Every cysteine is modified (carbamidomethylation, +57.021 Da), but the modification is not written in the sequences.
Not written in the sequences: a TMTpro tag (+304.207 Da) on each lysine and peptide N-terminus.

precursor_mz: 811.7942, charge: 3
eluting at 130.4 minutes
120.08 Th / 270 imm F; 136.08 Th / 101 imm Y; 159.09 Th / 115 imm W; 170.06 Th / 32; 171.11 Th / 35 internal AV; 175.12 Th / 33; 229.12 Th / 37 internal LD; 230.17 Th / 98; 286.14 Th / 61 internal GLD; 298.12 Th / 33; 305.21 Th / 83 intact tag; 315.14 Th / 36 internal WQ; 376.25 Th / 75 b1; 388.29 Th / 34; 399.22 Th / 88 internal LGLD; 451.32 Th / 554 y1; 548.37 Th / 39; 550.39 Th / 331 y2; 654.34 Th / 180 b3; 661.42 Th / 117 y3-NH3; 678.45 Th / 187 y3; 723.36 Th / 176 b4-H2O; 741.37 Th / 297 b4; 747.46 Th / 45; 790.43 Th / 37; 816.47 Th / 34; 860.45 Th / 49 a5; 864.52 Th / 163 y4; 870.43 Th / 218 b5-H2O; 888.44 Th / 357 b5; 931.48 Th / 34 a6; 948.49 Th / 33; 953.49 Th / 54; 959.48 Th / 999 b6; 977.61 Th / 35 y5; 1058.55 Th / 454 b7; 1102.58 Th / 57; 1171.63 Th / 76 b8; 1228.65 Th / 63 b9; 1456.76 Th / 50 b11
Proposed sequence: AYDSFAVLGLDLWQVK - high
PTMs: only the fixed ones; Formula: C103[13C]14H179N21[15N]4O30; Calculated mass: 2432.3601 Da; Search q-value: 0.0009; Protein: Calreticulin (Calr, P14211); Cleavage: one end was not made by the enzyme; Order not shown by the fragments: Y2-D3, L10-D11

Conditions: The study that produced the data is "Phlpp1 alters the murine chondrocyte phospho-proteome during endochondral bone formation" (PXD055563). Taxonomy: Mus musculus. Conditions of this sample: material: chondrocytes; extract: total protein (unenriched); fraction: 06. The sample was digested using trypsin. Data were collected on Orbitrap Fusion Lumos.